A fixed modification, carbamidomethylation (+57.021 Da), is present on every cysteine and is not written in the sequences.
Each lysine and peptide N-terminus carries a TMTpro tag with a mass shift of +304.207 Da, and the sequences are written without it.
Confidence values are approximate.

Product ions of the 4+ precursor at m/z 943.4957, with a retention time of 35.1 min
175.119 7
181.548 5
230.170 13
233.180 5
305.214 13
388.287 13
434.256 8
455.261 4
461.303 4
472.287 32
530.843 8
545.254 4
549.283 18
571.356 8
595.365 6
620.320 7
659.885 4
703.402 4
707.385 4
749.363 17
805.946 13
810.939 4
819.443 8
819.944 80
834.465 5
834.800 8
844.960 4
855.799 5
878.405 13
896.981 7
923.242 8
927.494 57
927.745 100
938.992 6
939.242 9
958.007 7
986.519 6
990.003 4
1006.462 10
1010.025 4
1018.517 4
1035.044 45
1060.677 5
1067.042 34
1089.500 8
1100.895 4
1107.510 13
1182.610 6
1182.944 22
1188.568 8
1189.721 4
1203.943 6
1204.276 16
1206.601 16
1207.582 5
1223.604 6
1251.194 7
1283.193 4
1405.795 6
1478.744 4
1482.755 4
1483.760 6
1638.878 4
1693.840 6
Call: EDAEEQTVKPGPEEAM(+15.99)SEEGKVPLSR (99%)
Monoisotopic mass: 3769.9502 Da; Intensity explained: 75%; Cleavages seen: 19 of 25; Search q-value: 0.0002; Protein: Microtubule-associated protein 1A (Map1a, Q9QYR6); Protein positions: 1036-1061; Measured neutral mass: 3769.954 Da; Order not fixed by the main ion series: P12-E13, E14-M16, G20-K21, P23-S25
Fragment matches:
ion	m/z
y_1	175.119
intact tag	305.214
b_1	434.256
y_4-NH3	455.261
y_4	472.287
y_7++	530.843
b_2	549.283
y_5	571.356
y_8++	595.365
b_3	620.320
y_9++	659.885
y_10++	703.402
b_4	749.363
b_9-H2O++	810.939
b_9++	819.944
y_18+++	855.799
b_5	878.405
b_11++	896.981
precursor-CH4SO++++	927.494
precursor-CH4SO++++ isotope	927.745
precursor-H2O++++	938.992
precursor-NH3++++	939.242
y_15-CH4SO++	958.007
y_16-CH4SO++	986.519
y_15++	990.003
b_6	1006.462
b_13++	1010.025
y_16++	1018.517
y_17-CH4SO++	1035.044
y_7	1060.677
y_17++	1067.042
b_7-H2O	1089.500
b_7	1107.510
b_8-H2O	1188.568
y_8	1189.721
y_18-CH4SO++	1251.194
y_18++	1283.193
y_10	1405.795
b_9	1638.878

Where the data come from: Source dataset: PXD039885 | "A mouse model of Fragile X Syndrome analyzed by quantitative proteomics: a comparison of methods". Sample from Mus musculus. Sample details: material: cerebellum; tmt mix: wild type and Fmr1 knockout. Protease for the digest: trypsin. Instrument used: Orbitrap Eclipse. Fragmentation used: HCD.